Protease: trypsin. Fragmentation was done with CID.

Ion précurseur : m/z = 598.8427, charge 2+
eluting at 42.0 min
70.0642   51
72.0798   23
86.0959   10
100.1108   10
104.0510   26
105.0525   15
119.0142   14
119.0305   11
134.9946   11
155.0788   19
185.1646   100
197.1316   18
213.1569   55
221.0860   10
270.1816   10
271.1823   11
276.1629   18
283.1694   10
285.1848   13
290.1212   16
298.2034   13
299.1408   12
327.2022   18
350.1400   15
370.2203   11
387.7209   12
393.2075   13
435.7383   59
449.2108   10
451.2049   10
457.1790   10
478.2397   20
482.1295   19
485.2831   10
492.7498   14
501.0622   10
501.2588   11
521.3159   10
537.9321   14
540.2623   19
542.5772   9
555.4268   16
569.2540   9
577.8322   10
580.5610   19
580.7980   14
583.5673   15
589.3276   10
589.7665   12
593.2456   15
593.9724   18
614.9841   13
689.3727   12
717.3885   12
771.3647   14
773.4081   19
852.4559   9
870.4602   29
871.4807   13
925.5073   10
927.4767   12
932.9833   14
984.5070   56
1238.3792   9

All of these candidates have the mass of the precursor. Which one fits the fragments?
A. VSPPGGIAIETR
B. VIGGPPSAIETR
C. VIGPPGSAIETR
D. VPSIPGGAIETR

Answer: B, VIGGPPSAIETR. b and y ion matches: 2 for A, 12 for B, 8 for C and 3 for D.

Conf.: very likely
Peak annotations:
m/z 70.06: imm. P
m/z 72.08: imm. V
m/z 86.10: imm. L/I
m/z 155.08: GP internal
m/z 185.16: a2
m/z 213.16: b2
m/z 270.18: b3
m/z 276.16: y2
m/z 327.20: b4
m/z 435.74: y8++
m/z 492.75: y10++
m/z 501.26: y4-NH3
m/z 521.32: b6
m/z 589.33: y5
m/z 773.41: y7
m/z 852.46: y8-H2O
m/z 870.46: y8
m/z 927.48: y9
m/z 984.51: y10